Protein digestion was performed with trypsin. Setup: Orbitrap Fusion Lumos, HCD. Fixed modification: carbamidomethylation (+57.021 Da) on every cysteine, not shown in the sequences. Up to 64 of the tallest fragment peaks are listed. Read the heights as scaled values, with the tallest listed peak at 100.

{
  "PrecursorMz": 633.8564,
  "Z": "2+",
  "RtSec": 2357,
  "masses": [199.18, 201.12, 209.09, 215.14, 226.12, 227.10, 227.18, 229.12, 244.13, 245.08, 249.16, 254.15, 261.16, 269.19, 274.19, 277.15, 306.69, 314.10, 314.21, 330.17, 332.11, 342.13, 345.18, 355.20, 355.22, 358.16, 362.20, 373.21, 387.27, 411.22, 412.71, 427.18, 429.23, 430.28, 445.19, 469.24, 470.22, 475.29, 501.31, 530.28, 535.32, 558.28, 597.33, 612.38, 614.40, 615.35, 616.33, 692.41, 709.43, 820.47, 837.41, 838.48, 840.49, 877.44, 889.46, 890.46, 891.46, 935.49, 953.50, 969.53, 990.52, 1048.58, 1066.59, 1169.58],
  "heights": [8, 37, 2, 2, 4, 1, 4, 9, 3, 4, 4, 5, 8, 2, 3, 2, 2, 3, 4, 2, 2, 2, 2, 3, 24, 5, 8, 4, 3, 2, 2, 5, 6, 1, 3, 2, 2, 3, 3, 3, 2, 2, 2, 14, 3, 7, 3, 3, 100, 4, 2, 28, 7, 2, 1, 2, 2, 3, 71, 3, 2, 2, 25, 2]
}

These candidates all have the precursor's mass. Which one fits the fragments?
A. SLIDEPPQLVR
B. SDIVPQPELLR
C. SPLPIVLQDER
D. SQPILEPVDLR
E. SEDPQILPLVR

Option A. How many b and y ions match? 13 for A, 0 for B, 1 for C, 0 for D and 3 for E.

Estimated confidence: 99%
Explained peaks: 199.18 = internal-LI-CO, 201.12 = b2, 209.09 = internal-EP-H2O, 226.12 = internal-PQ, 227.10 = internal-EP, 227.18 = internal-LI, 229.12 = internal-ID, 245.08 = internal-DE, 274.19 = y2, 306.69 = y5²⁺, 314.21 = b3, 342.13 = internal-DEP, 355.22 = y6²⁺, 358.16 = internal-IDE, 387.27 = y3, 411.22 = b4-H2O, 429.23 = b4, 530.28 = a5, 535.32 = internal-PPQLV, 558.28 = b5, 612.38 = y5, 692.41 = y6-NH3, 709.43 = y6, 820.47 = y7-H2O, 838.48 = y7, 935.49 = y8-H2O, 953.50 = y8, 1048.58 = y9-H2O, 1066.59 = y9